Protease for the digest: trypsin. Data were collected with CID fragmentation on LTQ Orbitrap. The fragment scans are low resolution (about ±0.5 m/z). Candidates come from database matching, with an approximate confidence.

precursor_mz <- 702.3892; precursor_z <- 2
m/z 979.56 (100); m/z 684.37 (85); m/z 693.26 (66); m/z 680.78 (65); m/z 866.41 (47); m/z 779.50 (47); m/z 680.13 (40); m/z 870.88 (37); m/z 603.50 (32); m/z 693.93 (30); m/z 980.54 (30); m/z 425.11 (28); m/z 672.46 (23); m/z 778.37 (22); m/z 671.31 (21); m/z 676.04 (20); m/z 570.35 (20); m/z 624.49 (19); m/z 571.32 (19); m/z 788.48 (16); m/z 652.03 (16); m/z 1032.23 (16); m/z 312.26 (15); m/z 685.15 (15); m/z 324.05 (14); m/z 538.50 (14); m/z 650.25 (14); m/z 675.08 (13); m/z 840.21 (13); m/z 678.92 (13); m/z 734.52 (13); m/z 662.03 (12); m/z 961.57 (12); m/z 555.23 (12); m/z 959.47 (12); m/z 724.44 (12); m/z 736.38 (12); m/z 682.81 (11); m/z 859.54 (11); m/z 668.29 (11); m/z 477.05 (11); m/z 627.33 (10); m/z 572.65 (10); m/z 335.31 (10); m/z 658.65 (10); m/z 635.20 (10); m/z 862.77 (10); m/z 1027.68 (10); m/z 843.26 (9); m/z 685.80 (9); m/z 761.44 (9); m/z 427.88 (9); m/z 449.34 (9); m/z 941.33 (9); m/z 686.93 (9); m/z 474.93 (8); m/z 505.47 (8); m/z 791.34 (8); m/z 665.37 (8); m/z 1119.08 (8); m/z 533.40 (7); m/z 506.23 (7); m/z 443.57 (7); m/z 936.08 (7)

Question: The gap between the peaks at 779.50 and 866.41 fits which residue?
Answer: It works out to 86.91, which fits serine (S) (residue mass 87.03).

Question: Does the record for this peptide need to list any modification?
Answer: Nope.

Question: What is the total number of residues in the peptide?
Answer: Residues: 14.

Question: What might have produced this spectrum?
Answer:
#1 TPLIISGSGDKSTK [confident, 99%]

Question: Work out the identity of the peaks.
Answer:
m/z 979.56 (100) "y10"; m/z 684.37 (85) "?"; m/z 693.26 (66) "parent-18(2+)"; m/z 680.78 (65) "?"; m/z 866.41 (47) "y9"; m/z 779.50 (47) "y8"; m/z 680.13 (40) "?"; m/z 870.88 (37) "?"; m/z 603.50 (32) "y12(2+)"; m/z 693.93 (30) "?"; m/z 980.54 (30) "y10 M+1"; m/z 425.11 (28) "?"; m/z 672.46 (23) "?"; m/z 778.37 (22) "?"; m/z 671.31 (21) "?"; m/z 676.04 (20) "?"; m/z 570.35 (20) "?"; m/z 624.49 (19) "?"; m/z 571.32 (19) "?"; m/z 788.48 (16) "?"; m/z 652.03 (16) "y13(2+)"; m/z 1032.23 (16) "?"; m/z 312.26 (15) "b3"; m/z 685.15 (15) "?"; m/z 324.05 (14) "?"; m/z 538.50 (14) "b5"; m/z 650.25 (14) "?"; m/z 675.08 (13) "?"; m/z 840.21 (13) "?"; m/z 678.92 (13) "?"; m/z 734.52 (13) "?"; m/z 662.03 (12) "?"; m/z 961.57 (12) "y10-18"; m/z 555.23 (12) "?"; m/z 959.47 (12) "?"; m/z 724.44 (12) "?"; m/z 736.38 (12) "?"; m/z 682.81 (11) "?"; m/z 859.54 (11) "?"; m/z 668.29 (11) "?"; m/z 477.05 (11) "?"; m/z 627.33 (10) "?"; m/z 572.65 (10) "?"; m/z 335.31 (10) "y3"; m/z 658.65 (10) "?"; m/z 635.20 (10) "y6"; m/z 862.77 (10) "?"; m/z 1027.68 (10) "?"; m/z 843.26 (9) "?"; m/z 685.80 (9) "?"; m/z 761.44 (9) "y8-18"; m/z 427.88 (9) "?"; m/z 449.34 (9) "?"; m/z 941.33 (9) "?"; m/z 686.93 (9) "?"; m/z 474.93 (8) "?"; m/z 505.47 (8) "?"; m/z 791.34 (8) "?"; m/z 665.37 (8) "b7-17"; m/z 1119.08 (8) "?"; m/z 533.40 (7) "?"; m/z 506.23 (7) "?"; m/z 443.57 (7) "?"; m/z 936.08 (7) "?"

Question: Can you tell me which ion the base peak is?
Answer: At m/z 979.56: y10, corresponding to the last 10 residues (ISGSGDKSTK), charge 1+.

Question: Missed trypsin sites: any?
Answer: 1; cleavage was missed after K11.